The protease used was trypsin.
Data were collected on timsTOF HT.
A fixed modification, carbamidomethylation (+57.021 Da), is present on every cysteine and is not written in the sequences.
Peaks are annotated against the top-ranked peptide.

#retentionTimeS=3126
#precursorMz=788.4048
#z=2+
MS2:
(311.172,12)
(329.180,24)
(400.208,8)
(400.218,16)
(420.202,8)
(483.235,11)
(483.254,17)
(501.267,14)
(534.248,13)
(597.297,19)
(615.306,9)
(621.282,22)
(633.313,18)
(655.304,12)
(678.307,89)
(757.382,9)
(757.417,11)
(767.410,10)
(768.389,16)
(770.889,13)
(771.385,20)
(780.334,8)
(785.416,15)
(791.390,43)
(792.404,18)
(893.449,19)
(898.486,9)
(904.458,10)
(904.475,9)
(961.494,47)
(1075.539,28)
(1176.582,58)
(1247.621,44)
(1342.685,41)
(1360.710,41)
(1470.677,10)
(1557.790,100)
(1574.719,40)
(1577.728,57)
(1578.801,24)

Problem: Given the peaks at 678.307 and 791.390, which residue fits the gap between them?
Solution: Subtraction gives 113.083, which matches the residue mass of leucine or isoleucine (L/I) (113.084).

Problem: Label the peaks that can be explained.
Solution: [(420.202, "y4"), (534.248, "y5 +N"), (621.282, "y6 +S"), (678.307, "y7 +G"), (791.390, "y8 +L"), (904.475, "y9 +L"), (961.494, "y10 +G"), (1075.539, "y11 +N"), (1176.582, "y12 +T"), (1247.621, "y13 +A"), (1360.710, "y14 +L"), (329.180, "b3 +NTL"), (400.218, "b4 +A"), (501.267, "b5 +T"), (615.306, "b6 +N"), (785.416, "b8 +GL"), (898.486, "b9 +L"), (1342.685, "y14-H2O"), (311.172, "b3-H2O"), (483.254, "b5-H2O"), (597.297, "b6-H2O"), (655.304, "b7-NH3"), (767.410, "b8-H2O"), (768.389, "b8-NH3"), (757.417, "a8")]

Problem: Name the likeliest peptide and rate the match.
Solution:
1. NTLATNGLLGSNGDTK (confident)

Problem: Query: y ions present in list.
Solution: y4, y5, y6, y7, y8, y9, y10, y11, y12, y13 and y14.

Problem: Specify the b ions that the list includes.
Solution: b3, b4, b5, b6, b8 and b9.

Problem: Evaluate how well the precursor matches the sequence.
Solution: With a calculated m/z of 788.4023, the error comes to +3.2 ppm.